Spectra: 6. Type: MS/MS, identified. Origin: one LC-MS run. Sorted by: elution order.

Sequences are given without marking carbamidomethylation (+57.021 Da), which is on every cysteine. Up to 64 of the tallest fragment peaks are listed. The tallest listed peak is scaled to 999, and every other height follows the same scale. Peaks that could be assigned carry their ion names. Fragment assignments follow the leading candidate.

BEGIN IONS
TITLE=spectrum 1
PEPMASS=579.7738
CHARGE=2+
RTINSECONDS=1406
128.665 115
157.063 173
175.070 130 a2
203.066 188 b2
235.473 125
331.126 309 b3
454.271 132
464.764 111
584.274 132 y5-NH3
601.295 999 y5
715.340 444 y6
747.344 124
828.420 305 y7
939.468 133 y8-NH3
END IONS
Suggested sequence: SDQLNPNNEK
Posterior probability: 0.90
Modified residues: none | Calculated mass: 1157.5313 Da | Neutral mass: 1157.533 Da

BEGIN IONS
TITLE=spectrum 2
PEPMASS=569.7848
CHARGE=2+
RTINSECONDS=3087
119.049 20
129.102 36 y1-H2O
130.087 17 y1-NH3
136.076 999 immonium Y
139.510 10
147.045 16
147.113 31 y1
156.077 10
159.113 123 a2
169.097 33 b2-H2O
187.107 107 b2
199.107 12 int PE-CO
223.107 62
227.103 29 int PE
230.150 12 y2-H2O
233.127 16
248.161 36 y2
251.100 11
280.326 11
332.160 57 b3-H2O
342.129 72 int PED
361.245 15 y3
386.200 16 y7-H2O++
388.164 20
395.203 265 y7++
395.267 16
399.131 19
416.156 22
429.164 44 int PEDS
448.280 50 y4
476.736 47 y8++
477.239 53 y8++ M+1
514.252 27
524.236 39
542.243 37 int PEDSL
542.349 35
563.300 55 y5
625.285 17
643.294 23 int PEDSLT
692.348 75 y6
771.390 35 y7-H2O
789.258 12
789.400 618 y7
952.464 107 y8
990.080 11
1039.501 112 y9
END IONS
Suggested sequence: VSYPEDSLTK
Posterior probability: 0.99
Modified residues: none | Calculated mass: 1137.5554 Da | Neutral mass: 1137.555 Da

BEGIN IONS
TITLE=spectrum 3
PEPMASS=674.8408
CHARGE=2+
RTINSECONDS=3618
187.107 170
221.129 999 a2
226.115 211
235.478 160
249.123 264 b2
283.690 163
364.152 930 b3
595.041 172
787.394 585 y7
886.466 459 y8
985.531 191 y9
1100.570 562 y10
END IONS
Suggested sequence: TFDVVNPATQEK
Posterior probability: 0.90
Modified residues: none | Calculated mass: 1347.6670 Da | Neutral mass: 1347.667 Da

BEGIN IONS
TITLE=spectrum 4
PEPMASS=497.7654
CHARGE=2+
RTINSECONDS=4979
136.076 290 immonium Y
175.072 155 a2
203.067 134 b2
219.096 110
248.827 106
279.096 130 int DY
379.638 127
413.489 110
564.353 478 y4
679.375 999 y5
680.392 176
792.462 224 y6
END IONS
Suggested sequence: DSIDYILR
Posterior probability: 0.90
Modified residues: none | Calculated mass: 993.5131 Da | Neutral mass: 993.516 Da

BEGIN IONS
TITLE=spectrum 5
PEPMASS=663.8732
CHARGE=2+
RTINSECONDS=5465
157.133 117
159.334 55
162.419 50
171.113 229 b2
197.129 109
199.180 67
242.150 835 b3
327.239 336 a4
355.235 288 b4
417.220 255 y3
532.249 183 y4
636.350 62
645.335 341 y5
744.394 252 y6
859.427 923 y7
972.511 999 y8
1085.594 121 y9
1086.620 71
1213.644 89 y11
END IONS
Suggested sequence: LGAIIDVIDQNR
Posterior probability: 0.99
Modified residues: none | Calculated mass: 1325.7303 Da | Neutral mass: 1325.732 Da

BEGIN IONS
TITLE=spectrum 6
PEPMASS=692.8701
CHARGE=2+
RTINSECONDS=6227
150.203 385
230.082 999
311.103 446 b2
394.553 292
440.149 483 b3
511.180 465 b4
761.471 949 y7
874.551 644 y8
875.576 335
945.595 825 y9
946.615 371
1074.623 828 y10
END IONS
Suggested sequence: YM[Oxidation]EAIGVGFLLR
Posterior probability: 0.90
Modified residues: oxidation on M2 | Calculated mass: 1383.7221 Da | Neutral mass: 1383.726 Da

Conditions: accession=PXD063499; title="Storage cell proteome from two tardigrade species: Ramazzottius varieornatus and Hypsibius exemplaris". The study's record names Ramazzottius varieornatus and Hypsibius exemplaris. Conditions of this sample: material: storage cells; treatment: starved 48 h. Digestion was done with trypsin. Measured on Orbitrap Exploris 480 (HCD).